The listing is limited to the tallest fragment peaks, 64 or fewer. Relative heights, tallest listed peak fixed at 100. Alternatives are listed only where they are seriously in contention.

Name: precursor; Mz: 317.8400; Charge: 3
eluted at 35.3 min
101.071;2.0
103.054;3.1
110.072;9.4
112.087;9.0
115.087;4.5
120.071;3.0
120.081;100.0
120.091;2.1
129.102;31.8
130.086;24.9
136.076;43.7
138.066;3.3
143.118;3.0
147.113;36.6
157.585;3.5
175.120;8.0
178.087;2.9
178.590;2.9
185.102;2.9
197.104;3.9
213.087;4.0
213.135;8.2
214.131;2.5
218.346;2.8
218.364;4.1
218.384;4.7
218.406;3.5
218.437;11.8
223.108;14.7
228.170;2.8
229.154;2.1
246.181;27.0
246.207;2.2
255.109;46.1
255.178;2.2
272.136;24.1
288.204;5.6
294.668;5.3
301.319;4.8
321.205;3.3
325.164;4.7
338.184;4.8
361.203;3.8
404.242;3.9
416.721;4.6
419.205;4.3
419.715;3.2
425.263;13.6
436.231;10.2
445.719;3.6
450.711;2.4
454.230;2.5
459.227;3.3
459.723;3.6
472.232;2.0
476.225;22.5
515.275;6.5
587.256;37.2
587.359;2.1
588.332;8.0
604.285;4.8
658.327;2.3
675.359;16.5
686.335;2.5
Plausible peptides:
- IYSYHLR [0.99]
Mods: none
Chemical formula: C45H66N12O11
Calculated mass: 950.4974 Da
Mass error: +0.8 ppm
Backbone bonds with an ion: 6 of 6
Source protein: E3 ubiquitin-protein ligase TRIM32 (Trim32, Q8CH72)
Species: Mus musculus
Labelled peaks:
175.120 y1
288.204 y2
425.263 y3
213.135 y3++
588.332 y4
294.668 y4++
675.359 y5
338.184 y5++
419.715 y6++
658.327 y5-NH3
110.072 imm(H)
112.087 imm(R-NH3)
136.076 imm(Y)

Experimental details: Biological source: Mus musculus. Experimental condition: strain: C57BL/10J; extract: SDS lysate, MED FASP LysC and trypsin digest. The peptides come from proteins digested with trypsin. Mass spectrometer Q Exactive HF, fragmentation HCD.